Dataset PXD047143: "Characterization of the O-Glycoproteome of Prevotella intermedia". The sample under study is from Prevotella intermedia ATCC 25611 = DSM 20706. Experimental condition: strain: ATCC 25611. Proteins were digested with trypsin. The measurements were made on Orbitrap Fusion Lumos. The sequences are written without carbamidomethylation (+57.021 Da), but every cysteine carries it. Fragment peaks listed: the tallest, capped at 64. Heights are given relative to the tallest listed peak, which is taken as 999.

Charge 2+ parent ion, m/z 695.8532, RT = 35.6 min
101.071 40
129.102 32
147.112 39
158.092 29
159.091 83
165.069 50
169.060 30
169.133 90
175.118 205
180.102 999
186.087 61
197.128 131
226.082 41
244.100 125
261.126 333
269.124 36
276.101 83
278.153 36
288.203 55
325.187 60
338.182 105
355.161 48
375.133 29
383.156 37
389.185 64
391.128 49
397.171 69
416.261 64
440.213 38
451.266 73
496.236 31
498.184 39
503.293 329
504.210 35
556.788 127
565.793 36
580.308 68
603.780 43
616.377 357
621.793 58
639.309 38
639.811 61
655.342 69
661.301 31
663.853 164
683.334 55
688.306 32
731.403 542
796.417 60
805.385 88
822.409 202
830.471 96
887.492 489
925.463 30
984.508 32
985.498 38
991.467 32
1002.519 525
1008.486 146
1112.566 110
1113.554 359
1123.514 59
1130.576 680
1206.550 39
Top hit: LM[Oxidation]QN[Deamidated]GVDISQIR - 0.99
Modified residues: oxidation on M2 and deamidation on N4
Formula: C57H99N17O21S
Theoretical neutral mass: 1389.6922 Da
Mass error: -0.3 ppm
Share of listed intensity explained: 62%
Cleavages seen: 11 of 11
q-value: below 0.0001
Precursor neutral mass: 1389.692 Da
Order taken from the database: none
Peak labels: 1130.576 = y10, 731.403 = y6, 1002.519 = y9, 887.492 = y8, 1113.554 = y10-NH3, 616.377 = y5, 261.126 = b2, 503.293 = y4, 175.118 = y1, 663.853 = precursor-CH4SO++, 197.128 = b2-CH4SO, 556.788 = y10-H2O++, 1112.566 = y10-H2O, 830.471 = y7, 276.101 = internal M[Oxidation]Q, 389.185 = b3, 416.261 = y3, 325.187 = b3-CH4SO, 288.203 = y2, 391.128 = internal M[Oxidation]QN[Deamidated], 101.071 = imm(Q), 440.213 = b4-CH4SO, 639.309 = y11++, 985.498 = y9-NH3, 565.793 = y10++, 504.210 = b4, 984.508 = y9-H2O, 158.092 = y1-NH3